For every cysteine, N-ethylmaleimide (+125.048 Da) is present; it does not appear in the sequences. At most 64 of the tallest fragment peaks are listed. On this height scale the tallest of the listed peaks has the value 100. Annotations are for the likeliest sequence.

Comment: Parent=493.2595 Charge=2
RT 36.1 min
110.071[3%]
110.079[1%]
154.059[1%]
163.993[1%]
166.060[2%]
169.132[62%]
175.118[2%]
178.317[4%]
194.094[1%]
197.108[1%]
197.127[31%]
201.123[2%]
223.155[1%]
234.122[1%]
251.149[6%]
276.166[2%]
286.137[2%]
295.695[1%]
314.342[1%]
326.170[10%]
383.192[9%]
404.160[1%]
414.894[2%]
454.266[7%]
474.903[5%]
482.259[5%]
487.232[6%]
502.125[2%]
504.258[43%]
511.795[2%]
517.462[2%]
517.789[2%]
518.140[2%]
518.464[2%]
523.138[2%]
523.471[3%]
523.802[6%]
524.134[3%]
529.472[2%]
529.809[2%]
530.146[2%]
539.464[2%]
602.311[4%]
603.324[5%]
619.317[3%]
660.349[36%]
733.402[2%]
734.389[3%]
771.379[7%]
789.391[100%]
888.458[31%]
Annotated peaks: 175.118 y1 +R, 276.166 y2 +T, 504.258 y4 +PM, 603.324 y5 +V, 660.349 y6 +G, 789.391 y7 +E, 888.458 y8 +V, 197.127 b2 +PV, 326.170 b3 +E, 383.192 b4 +G, 482.259 b5 +V, 487.232 y4-NH3, 771.379 y7-H2O, 169.132 a2, 454.266 a5, 286.137 int VEG
Call: PVEGVPMTR [almost certain, 99%]
Mods: none; Precursor mass error: -1.8 ppm; Explained intensity: 82%; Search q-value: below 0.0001; Measured neutral mass: 984.504 Da

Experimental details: Species listed for the study: Yarrowia lipolytica and Rhodotorula toruloides. Sample details: strain: IFO0880; material: cells; method: label-free data-dependent acquisition, Orbitrap Fusion Lumos. For digestion, trypsin was used. Fragmentation mode: HCD.